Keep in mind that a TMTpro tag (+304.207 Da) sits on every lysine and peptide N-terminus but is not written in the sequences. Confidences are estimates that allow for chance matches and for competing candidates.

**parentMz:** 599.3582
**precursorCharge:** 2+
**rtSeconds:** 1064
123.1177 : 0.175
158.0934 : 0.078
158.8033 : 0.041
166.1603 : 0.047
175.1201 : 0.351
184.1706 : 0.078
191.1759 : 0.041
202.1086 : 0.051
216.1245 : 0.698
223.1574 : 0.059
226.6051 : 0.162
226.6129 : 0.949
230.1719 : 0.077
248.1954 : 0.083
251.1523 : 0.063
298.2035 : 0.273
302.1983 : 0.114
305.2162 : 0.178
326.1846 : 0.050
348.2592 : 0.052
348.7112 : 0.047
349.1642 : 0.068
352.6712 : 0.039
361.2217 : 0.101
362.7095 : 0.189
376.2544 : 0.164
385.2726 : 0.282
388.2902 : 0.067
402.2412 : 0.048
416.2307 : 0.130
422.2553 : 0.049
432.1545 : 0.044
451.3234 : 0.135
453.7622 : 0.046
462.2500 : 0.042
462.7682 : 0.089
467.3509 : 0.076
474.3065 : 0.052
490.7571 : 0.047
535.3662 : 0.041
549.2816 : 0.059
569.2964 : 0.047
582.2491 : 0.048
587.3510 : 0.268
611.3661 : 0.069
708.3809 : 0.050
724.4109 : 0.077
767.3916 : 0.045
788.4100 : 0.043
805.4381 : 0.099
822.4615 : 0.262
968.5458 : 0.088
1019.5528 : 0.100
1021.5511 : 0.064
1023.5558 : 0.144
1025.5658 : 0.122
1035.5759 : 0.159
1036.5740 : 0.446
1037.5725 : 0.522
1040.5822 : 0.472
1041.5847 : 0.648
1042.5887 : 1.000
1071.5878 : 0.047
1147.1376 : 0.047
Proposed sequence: APNHLSVR (prob. 0.99)
Molecular formula: C46[13C]7H89N15[15N]2O14; Error: +5.7 ppm; Share of listed intensity explained: 21%; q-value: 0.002; Protein: Probable N-acetyltransferase 14 (Nat14, Q8BVG8); Residues the ladder does not order: P2-N3
Identified fragments:
158.09,y1-NH3
175.12,y1
305.22,intact tag
348.26,a1
361.22,y3
362.71,b4++
376.25,b1
453.76,b6-H2O++
462.77,b6++
474.31,y4
587.35,b3
611.37,y5
708.38,y6-NH3
724.41,b4
805.44,y7-NH3
822.46,y7

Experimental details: Sample origin: Mus musculus. Conditions of this sample: run type: fraction series; material: neocortex; fraction: basic pH fraction 64. Peptides were produced with trypsin as the protease. MS2 spectra: HCD, acquired on Orbitrap Exploris 480.